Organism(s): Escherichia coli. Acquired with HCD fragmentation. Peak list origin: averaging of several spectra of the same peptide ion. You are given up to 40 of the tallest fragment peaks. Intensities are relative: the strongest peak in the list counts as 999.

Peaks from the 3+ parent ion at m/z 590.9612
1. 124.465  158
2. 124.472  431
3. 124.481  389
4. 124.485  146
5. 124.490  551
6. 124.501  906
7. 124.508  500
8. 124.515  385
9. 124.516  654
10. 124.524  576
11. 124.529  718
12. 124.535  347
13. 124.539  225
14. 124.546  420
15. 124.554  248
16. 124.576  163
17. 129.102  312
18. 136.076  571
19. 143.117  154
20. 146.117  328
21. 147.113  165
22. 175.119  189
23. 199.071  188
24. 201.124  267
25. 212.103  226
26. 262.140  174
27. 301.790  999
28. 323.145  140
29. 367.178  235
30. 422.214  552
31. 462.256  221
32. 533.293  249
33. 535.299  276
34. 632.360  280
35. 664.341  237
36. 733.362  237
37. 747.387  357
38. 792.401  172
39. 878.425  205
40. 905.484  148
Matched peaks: 147.113 (y1 +K), 262.140 (y2 +D), 462.256 (y4 +SL), 533.293 (y5 +A), 632.360 (y6 +V), 747.387 (y7 +D), 878.425 (y8 +M), 323.145 (b3 +HAN), 422.214 (b4 +V), 535.299 (b5 +L), 664.341 (b6 +E), 129.102 (y1-H2O), 733.362 (b7-H2O)
Proposed sequence: HANVLESAAMDVASLDK
Certainty: secure, 99%
Chemical formula: C74H123N21O27S; Calculated mass: 1769.8618 Da; Share of listed intensity explained: 25%; Order not fixed by the main ion series: H1-N3, S7-A9, S14-L15